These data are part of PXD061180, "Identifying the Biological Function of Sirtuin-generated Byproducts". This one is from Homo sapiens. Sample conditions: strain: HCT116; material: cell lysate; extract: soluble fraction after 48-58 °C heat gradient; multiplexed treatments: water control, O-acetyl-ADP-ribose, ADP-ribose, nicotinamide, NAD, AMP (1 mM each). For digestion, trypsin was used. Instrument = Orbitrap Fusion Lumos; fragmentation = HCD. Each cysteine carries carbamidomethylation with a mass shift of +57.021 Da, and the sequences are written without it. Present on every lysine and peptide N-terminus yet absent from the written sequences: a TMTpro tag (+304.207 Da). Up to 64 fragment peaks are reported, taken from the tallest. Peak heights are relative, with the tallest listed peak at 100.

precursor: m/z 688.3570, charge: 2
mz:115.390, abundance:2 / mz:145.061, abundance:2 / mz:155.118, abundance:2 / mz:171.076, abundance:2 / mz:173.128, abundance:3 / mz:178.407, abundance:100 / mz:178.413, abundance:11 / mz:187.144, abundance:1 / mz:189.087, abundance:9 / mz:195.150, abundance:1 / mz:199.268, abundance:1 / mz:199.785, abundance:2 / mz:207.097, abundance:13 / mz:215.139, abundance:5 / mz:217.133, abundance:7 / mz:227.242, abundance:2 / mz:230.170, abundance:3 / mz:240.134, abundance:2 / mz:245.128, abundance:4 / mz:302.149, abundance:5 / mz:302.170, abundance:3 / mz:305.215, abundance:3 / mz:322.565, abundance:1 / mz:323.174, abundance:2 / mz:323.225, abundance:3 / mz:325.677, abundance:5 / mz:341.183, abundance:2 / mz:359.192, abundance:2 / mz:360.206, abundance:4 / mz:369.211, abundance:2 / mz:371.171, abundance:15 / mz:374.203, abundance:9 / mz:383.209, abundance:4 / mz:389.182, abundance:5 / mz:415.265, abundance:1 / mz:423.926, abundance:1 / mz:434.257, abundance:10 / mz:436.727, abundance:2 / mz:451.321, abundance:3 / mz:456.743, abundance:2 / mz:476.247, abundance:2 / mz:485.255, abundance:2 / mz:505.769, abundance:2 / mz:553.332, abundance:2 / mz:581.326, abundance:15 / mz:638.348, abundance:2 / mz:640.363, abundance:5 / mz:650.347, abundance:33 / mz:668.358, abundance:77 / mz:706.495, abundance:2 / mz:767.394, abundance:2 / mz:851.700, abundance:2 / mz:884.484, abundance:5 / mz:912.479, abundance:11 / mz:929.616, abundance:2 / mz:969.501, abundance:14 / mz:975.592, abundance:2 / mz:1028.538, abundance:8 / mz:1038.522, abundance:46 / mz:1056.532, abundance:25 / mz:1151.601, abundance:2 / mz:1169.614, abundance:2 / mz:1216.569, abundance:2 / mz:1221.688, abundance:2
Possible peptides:
1. EFSPFGSITS | 99%
Modified residues: only the fixed ones; Formula: C57[13C]7H95N11[15N]2O20; Calculated monoisotopic mass: 1374.6992 Da; Share of listed intensity explained: 60%; Source protein: Polyadenylate-binding protein 4 (PABPC4, Q13310); Residues the ladder does not order: P4-F5, T9-S10
Interpreted peaks: 668.358 [b3]; 1038.522 [b7-H2O]; 650.347 [b3-H2O]; 1056.532 [b7]; 581.326 [b2]; 969.501 [b6]; 207.097 [y2]; 912.479 [b5]; 434.257 [b1]; 189.087 [y2-H2O]; 1028.538 [a7]; 217.133 [internal-PF-CO]; 884.484 [a5]; 302.149 [internal-PFG]; 389.182 [internal-SPFG]; 640.363 [a3]; 215.139 [internal-IT]; 245.128 [internal-PF]; 302.170 [y3-H2O]; 305.215 [tag ion]; 145.061 [internal-GS]; 359.192 [internal-GSIT]; 553.332 [a2]; 1169.614 [b8]; 1151.601 [b8-H2O]; 187.144 [internal-IT-CO]